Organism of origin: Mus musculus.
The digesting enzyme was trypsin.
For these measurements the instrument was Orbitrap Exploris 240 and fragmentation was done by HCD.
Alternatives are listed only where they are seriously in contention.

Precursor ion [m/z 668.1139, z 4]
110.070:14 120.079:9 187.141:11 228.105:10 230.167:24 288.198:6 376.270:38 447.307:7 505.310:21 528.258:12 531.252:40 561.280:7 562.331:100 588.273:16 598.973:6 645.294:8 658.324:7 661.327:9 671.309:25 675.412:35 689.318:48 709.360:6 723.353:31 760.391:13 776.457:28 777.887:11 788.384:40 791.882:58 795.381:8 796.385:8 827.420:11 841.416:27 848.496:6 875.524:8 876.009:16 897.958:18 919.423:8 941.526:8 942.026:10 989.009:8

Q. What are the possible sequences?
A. (tmt)-EGN(deam)GTVMGAEIRHVLVTLGEK(tmt)
Chance of being right: 0.95
Close rivals: none

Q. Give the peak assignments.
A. y1 (376.270) | y2 (505.310) | y3 (562.331) | y4 (675.412) | y5 (776.457) | y6 (875.524) | y14++ (876.009) | y15++ (941.526) | b3 (531.252) | b4 (588.273) | b5 (689.318) | b6 (788.384) | b7 (919.423) | b12++ (723.353) | b13++ (791.882) | b13+++ (528.258) | b14++ (841.416) | b14+++ (561.280) | b15++ (897.958) | b15+++ (598.973) | b5-H2O (671.309) | b17-H2O++ (989.009) | a5 (661.327) | a6 (760.391) | H immonium (110.070) | tag ion (230.167) | y15++ isotope (942.026)

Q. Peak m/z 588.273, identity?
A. The signal at m/z 588.273 corresponds to b4, namely the first 4 residues (EGNG), charge 1+.